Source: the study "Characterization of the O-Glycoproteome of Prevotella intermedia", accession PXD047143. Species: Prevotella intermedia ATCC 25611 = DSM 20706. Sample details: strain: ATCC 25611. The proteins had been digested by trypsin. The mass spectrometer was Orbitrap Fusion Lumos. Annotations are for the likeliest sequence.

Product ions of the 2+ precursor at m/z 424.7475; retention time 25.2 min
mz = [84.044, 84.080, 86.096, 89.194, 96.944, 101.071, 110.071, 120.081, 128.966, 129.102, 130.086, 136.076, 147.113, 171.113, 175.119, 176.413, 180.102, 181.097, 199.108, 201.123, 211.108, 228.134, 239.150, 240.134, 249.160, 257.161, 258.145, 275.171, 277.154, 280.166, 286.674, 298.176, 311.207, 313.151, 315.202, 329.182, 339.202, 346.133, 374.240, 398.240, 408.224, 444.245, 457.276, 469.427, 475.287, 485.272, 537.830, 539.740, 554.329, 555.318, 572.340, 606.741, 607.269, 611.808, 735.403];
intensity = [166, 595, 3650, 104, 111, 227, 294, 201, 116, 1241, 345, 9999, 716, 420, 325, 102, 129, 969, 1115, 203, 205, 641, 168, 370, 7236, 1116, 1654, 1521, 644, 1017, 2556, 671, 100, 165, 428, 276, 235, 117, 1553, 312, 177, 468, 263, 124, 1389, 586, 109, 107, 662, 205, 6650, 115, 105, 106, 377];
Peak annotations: 147.11 is y1, 275.17 is y2, 374.24 is y3, 475.29 is y4, 572.34 is y5, 286.67 is y5^2+, 735.40 is y6, 277.15 is b2, 129.10 is y1-H2O, 130.09 is y1-NH3, 257.16 is y2-H2O, 258.15 is y2-NH3, 457.28 is y4-H2O, 554.33 is y5-H2O, 555.32 is y5-NH3, 249.16 is a2, 171.11 is internal-PT-CO, 181.10 is internal-PT-H2O, 199.11 is internal-PT, 201.12 is internal-TV, 228.13 is internal-VQ, 280.17 is internal-PTV-H2O, 298.18 is internal-PTV, 329.18 is internal-TVQ, 84.04 is imm Q-NH3, 84.08 is imm K-NH3, 86.10 is imm L/I, 101.07 is imm Q, 136.08 is imm Y
Putative peptide: LYPTVQK 0.99
Modifications: none
Monoisotopic mass: 847.4804 Da
Cleavages seen: 6 of 6
From protein: Small ribosomal subunit protein bS20 (rpsT, A0A0H5AZB0)
Measured neutral mass: 847.480 Da
Stretches of unproven order: none